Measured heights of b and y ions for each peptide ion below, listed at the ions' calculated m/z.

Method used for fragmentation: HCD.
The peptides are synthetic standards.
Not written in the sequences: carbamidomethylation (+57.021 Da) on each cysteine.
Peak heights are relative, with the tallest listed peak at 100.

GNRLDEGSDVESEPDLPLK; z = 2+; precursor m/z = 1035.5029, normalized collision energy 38
mz = 147.113 | relInt = 38 | id = y1
mz = 260.197 | relInt = 27 | id = y2
mz = 328.173 | relInt = 11 | id = b3
mz = 357.250 | relInt = 97 | id = y3
mz = 441.257 | relInt = 5 | id = b4
mz = 470.334 | relInt = 26 | id = y4
mz = 472.707 | relInt = 7 | id = b9(2+)
mz = 556.284 | relInt = 42 | id = b5
mz = 682.413 | relInt = 17 | id = y6
mz = 685.326 | relInt = 18 | id = b6
mz = 742.348 | relInt = 5 | id = b7
mz = 944.407 | relInt = 94 | id = b9
mz = 1043.475 | relInt = 16 | id = b10
mz = 1172.518 | relInt = 29 | id = b11
mz = 1259.550 | relInt = 9 | id = b12
mz = 1388.592 | relInt = 39 | id = b13
mz = 1600.672 | relInt = 100 | id = b15
mz = 1713.756 | relInt = 8 | id = b16

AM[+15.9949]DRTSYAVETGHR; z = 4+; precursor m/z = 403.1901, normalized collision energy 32
mz = 156.593 | relInt = 10 | id = y2(2+)
mz = 175.119 | relInt = 42 | id = y1
mz = 185.103 | relInt = 8 | id = y3(2+)
mz = 235.627 | relInt = 14 | id = y4(2+)
mz = 296.131 | relInt = 3 | id = b5(2+)
mz = 300.148 | relInt = 3 | id = y5(2+)
mz = 312.178 | relInt = 13 | id = y2
mz = 349.683 | relInt = 8 | id = y6(2+)
mz = 369.199 | relInt = 53 | id = y3
mz = 385.201 | relInt = 2 | id = y7(2+)
mz = 421.179 | relInt = 6 | id = b7(2+)
mz = 426.218 | relInt = 2 | id = y11(3+)
mz = 456.698 | relInt = 2 | id = b8(2+)
mz = 470.247 | relInt = 100 | id = y4
mz = 490.208 | relInt = 1 | id = b4
mz = 591.255 | relInt = 2 | id = b5
mz = 599.290 | relInt = 91 | id = y5
mz = 678.288 | relInt = 15 | id = b6
mz = 698.358 | relInt = 25 | id = y6
mz = 769.395 | relInt = 12 | id = y7
mz = 841.351 | relInt = 37 | id = b7
mz = 912.388 | relInt = 20 | id = b8
mz = 1011.456 | relInt = 2 | id = b9

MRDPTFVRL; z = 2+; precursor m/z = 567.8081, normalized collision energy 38
mz = 132.102 | relInt = 17 | id = y1
mz = 288.149 | relInt = 18 | id = b2
mz = 288.203 | relInt = 6 | id = y2
mz = 387.271 | relInt = 5 | id = y3
mz = 403.176 | relInt = 76 | id = b3
mz = 601.276 | relInt = 16 | id = b5
mz = 732.440 | relInt = 100 | id = y6
mz = 748.345 | relInt = 32 | id = b6

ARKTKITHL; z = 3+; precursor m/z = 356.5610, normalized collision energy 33
mz = 132.102 | relInt = 66 | id = y1
mz = 228.146 | relInt = 33 | id = b2
mz = 269.161 | relInt = 100 | id = y2
mz = 293.195 | relInt = 51 | id = b5(2+)
mz = 356.240 | relInt = 63 | id = b3
mz = 370.208 | relInt = 73 | id = y3
mz = 468.791 | relInt = 65 | id = b8(2+)
mz = 483.293 | relInt = 39 | id = y4
mz = 585.383 | relInt = 44 | id = b5

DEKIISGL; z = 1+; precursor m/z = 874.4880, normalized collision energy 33
mz = 132.102 | relInt = 1 | id = y1
mz = 189.123 | relInt = 1 | id = y2
mz = 245.077 | relInt = 6 | id = b2
mz = 276.155 | relInt = 4 | id = y3
mz = 373.172 | relInt = 36 | id = b3
mz = 389.239 | relInt = 2 | id = y4
mz = 486.256 | relInt = 100 | id = b4
mz = 502.324 | relInt = 2 | id = y5
mz = 599.340 | relInt = 32 | id = b5
mz = 630.419 | relInt = 5 | id = y6
mz = 686.372 | relInt = 8 | id = b6
mz = 743.393 | relInt = 4 | id = b7
mz = 759.461 | relInt = 1 | id = y7

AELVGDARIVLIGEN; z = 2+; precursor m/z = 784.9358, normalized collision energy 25
mz = 133.061 | relInt = 58 | id = y1
mz = 201.087 | relInt = 24 | id = b2
mz = 262.103 | relInt = 12 | id = y2
mz = 314.171 | relInt = 49 | id = b3
mz = 319.125 | relInt = 74 | id = y3
mz = 413.239 | relInt = 22 | id = b4
mz = 432.209 | relInt = 38 | id = y4
mz = 463.259 | relInt = 4 | id = b9(2+)
mz = 470.261 | relInt = 3 | id = b5
mz = 512.793 | relInt = 14 | id = b10(2+)
mz = 545.293 | relInt = 30 | id = y5
mz = 569.335 | relInt = 34 | id = b11(2+)
mz = 585.288 | relInt = 3 | id = b6
mz = 625.877 | relInt = 11 | id = b12(2+)
mz = 628.354 | relInt = 2 | id = y12(2+)
mz = 644.361 | relInt = 4 | id = y6
mz = 654.388 | relInt = 6 | id = b13(2+)
mz = 656.325 | relInt = 1 | id = b7
mz = 684.896 | relInt = 3 | id = y13(2+)
mz = 718.909 | relInt = 4 | id = b14(2+)
mz = 757.445 | relInt = 2 | id = y7
mz = 812.426 | relInt = 5 | id = b8
mz = 913.547 | relInt = 4 | id = y8
mz = 925.510 | relInt = 10 | id = b9
mz = 984.584 | relInt = 8 | id = y9
mz = 1024.579 | relInt = 53 | id = b10
mz = 1099.611 | relInt = 6 | id = y10
mz = 1137.663 | relInt = 63 | id = b11
mz = 1156.632 | relInt = 40 | id = y11
mz = 1250.747 | relInt = 100 | id = b12
mz = 1255.700 | relInt = 13 | id = y12
mz = 1307.768 | relInt = 13 | id = b13
mz = 1368.785 | relInt = 3 | id = y13
mz = 1436.811 | relInt = 7 | id = b14

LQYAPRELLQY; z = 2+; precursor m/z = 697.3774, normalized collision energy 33
mz = 182.081 | relInt = 14 | id = y1
mz = 242.150 | relInt = 80 | id = b2
mz = 310.140 | relInt = 8 | id = y2
mz = 405.213 | relInt = 16 | id = b3
mz = 423.224 | relInt = 1 | id = y3
mz = 429.727 | relInt = 1 | id = b7(2+)
mz = 476.250 | relInt = 2 | id = b4
mz = 486.269 | relInt = 2 | id = b8(2+)
mz = 542.811 | relInt = 1 | id = b9(2+)
mz = 729.404 | relInt = 1 | id = b6
mz = 821.452 | relInt = 2 | id = y6
mz = 858.447 | relInt = 7 | id = b7
mz = 918.504 | relInt = 55 | id = y7
mz = 971.531 | relInt = 41 | id = b8
mz = 989.541 | relInt = 38 | id = y8
mz = 1084.615 | relInt = 36 | id = b9
mz = 1152.605 | relInt = 100 | id = y9
mz = 1212.674 | relInt = 8 | id = b10
mz = 1280.663 | relInt = 2 | id = y10

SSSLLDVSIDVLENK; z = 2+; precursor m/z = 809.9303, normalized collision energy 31
mz = 147.113 | relInt = 8 | id = y1
mz = 175.071 | relInt = 11 | id = b2
mz = 261.156 | relInt = 40 | id = y2
mz = 262.103 | relInt = 37 | id = b3
mz = 375.187 | relInt = 36 | id = b4
mz = 390.198 | relInt = 27 | id = y3
mz = 488.271 | relInt = 14 | id = b5
mz = 503.282 | relInt = 55 | id = y4
mz = 602.351 | relInt = 30 | id = y5
mz = 603.298 | relInt = 12 | id = b6
mz = 702.367 | relInt = 7 | id = b7
mz = 717.378 | relInt = 43 | id = y6
mz = 789.399 | relInt = 7 | id = b8
mz = 830.462 | relInt = 50 | id = y7
mz = 917.494 | relInt = 100 | id = y8
mz = 1016.562 | relInt = 53 | id = y9
mz = 1131.589 | relInt = 91 | id = y10
mz = 1244.673 | relInt = 54 | id = y11
mz = 1357.757 | relInt = 4 | id = y12
mz = 1444.789 | relInt = 3 | id = y13

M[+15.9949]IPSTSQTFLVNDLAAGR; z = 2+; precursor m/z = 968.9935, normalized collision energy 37
mz = 175.119 | relInt = 19 | id = y1
mz = 232.140 | relInt = 16 | id = y2
mz = 261.127 | relInt = 20 | id = b2
mz = 303.178 | relInt = 17 | id = y3
mz = 358.180 | relInt = 7 | id = b3
mz = 374.215 | relInt = 23 | id = y4
mz = 487.299 | relInt = 100 | id = y5
mz = 602.326 | relInt = 15 | id = y6
mz = 716.369 | relInt = 58 | id = y7
mz = 815.437 | relInt = 62 | id = y8
mz = 838.934 | relInt = 4 | id = y16(2+)
mz = 928.521 | relInt = 64 | id = y9
mz = 1075.589 | relInt = 67 | id = y10
mz = 1176.637 | relInt = 72 | id = y11
mz = 1304.696 | relInt = 28 | id = y12
mz = 1391.728 | relInt = 34 | id = y13
mz = 1492.775 | relInt = 17 | id = y14
mz = 1579.807 | relInt = 16 | id = y15
mz = 1676.860 | relInt = 59 | id = y16

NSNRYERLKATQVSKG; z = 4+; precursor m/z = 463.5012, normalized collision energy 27
mz = 195.621 | relInt = 9 | id = y4(2+)
mz = 202.082 | relInt = 8 | id = b2
mz = 204.134 | relInt = 40 | id = y2
mz = 291.166 | relInt = 76 | id = y3
mz = 310.174 | relInt = 12 | id = y6(2+)
mz = 363.224 | relInt = 18 | id = y10(3+)
mz = 390.235 | relInt = 100 | id = y4
mz = 411.555 | relInt = 13 | id = b10(3+)
mz = 445.237 | relInt = 50 | id = b11(3+)
mz = 487.923 | relInt = 25 | id = b12(3+)
mz = 517.262 | relInt = 12 | id = b8(2+)
mz = 518.293 | relInt = 34 | id = y5
mz = 520.946 | relInt = 17 | id = b13(3+)
mz = 549.957 | relInt = 37 | id = b14(3+)
mz = 550.641 | relInt = 24 | id = y14(3+)
mz = 579.652 | relInt = 69 | id = y15(3+)
mz = 581.310 | relInt = 58 | id = b9(2+)
mz = 616.828 | relInt = 40 | id = b10(2+)
mz = 667.352 | relInt = 22 | id = b11(2+)
mz = 731.381 | relInt = 50 | id = b12(2+)

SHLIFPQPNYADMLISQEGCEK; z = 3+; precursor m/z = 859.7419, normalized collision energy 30
mz = 147.113 | relInt = 25 | id = y1
mz = 225.098 | relInt = 24 | id = b2
mz = 338.182 | relInt = 46 | id = b3
mz = 436.186 | relInt = 5 | id = y3
mz = 451.266 | relInt = 38 | id = b4
mz = 493.208 | relInt = 45 | id = y4
mz = 598.335 | relInt = 54 | id = b5
mz = 622.250 | relInt = 22 | id = y5
mz = 692.338 | relInt = 17 | id = b12(2+)
mz = 750.309 | relInt = 9 | id = y6
mz = 757.858 | relInt = 8 | id = b13(2+)
mz = 814.401 | relInt = 6 | id = b14(2+)
mz = 823.446 | relInt = 58 | id = b7
mz = 837.341 | relInt = 100 | id = y7
mz = 914.459 | relInt = 5 | id = b16(2+)
mz = 950.425 | relInt = 71 | id = y8
mz = 1034.542 | relInt = 20 | id = b9
mz = 1063.509 | relInt = 22 | id = y9
mz = 1309.576 | relInt = 16 | id = y11
mz = 1380.613 | relInt = 8 | id = y12
mz = 1383.669 | relInt = 8 | id = b12

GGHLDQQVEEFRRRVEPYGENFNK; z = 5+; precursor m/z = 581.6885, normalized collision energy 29
mz = 115.050 | relInt = 7 | id = b2
mz = 147.113 | relInt = 87 | id = y1
mz = 204.616 | relInt = 3 | id = y3(2+)
mz = 240.614 | relInt = 5 | id = b5(2+)
mz = 252.109 | relInt = 100 | id = b3
mz = 261.156 | relInt = 51 | id = y2
mz = 261.637 | relInt = 5 | id = y4(2+)
mz = 304.643 | relInt = 37 | id = b6(2+)
mz = 354.669 | relInt = 4 | id = y6(2+)
mz = 365.193 | relInt = 33 | id = b4
mz = 368.672 | relInt = 13 | id = b7(2+)
mz = 408.224 | relInt = 27 | id = y3
mz = 418.206 | relInt = 6 | id = b8(2+)
mz = 480.220 | relInt = 58 | id = b5
mz = 484.727 | relInt = 19 | id = y8(2+)
mz = 522.267 | relInt = 54 | id = y4
mz = 570.292 | relInt = 46 | id = b14(3+)
mz = 603.315 | relInt = 18 | id = b15(3+)
mz = 604.648 | relInt = 9 | id = y14(3+)
mz = 608.279 | relInt = 37 | id = b6
mz = 646.329 | relInt = 33 | id = b16(3+)
mz = 647.662 | relInt = 9 | id = y15(3+)
mz = 651.310 | relInt = 12 | id = y5
mz = 690.677 | relInt = 71 | id = y16(3+)
mz = 708.331 | relInt = 46 | id = y6
mz = 723.699 | relInt = 88 | id = y17(3+)
mz = 736.337 | relInt = 24 | id = b7
mz = 752.042 | relInt = 14 | id = b19(3+)
mz = 766.386 | relInt = 32 | id = y18(3+)
mz = 795.056 | relInt = 55 | id = b20(3+)
mz = 833.070 | relInt = 84 | id = b21(3+)
mz = 847.414 | relInt = 6 | id = y20(3+)
mz = 968.447 | relInt = 32 | id = y8